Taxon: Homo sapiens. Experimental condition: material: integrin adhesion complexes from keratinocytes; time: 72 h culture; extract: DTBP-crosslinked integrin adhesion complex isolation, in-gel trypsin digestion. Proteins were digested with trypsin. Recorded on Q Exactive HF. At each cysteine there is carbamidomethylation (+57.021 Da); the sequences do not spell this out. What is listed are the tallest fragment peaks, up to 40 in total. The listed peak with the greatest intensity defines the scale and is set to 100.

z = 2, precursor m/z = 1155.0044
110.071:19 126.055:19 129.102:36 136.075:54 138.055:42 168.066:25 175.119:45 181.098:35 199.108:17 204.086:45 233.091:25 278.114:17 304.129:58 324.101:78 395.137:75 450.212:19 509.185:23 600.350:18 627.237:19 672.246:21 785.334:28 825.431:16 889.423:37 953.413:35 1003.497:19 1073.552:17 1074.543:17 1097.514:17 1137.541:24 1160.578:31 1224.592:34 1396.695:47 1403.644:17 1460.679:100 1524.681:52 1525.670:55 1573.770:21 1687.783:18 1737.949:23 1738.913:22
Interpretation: YCAYNIGDQSAINELM(ox)QM(ox)R, confident
Theoretical neutral mass: 2307.9922 Da | Bond coverage: 9 of 18 | Taxon: Homo sapiens | Precursor neutral mass: 2307.994 Da | Order not fixed by the main ion series: Y1-C2, Y4-N5, G7-Q9, A11-I12, N13-M16, Q17-M18
What each peak is: 136.075 Imm-Y, 175.119 y_1, 324.101 b_2, 395.137 b_3, 450.212 y_3, 509.185 internal CAYN, 672.246 b_5, 785.334 b_6, 889.423 y_7-CH4SO, 953.413 y_7, 1137.541 y_9, 1160.578 y_10-CH4SO, 1224.592 y_10, 1460.679 y_13-CH4SO, 1524.681 y_13, 1573.770 y_14-CH4SO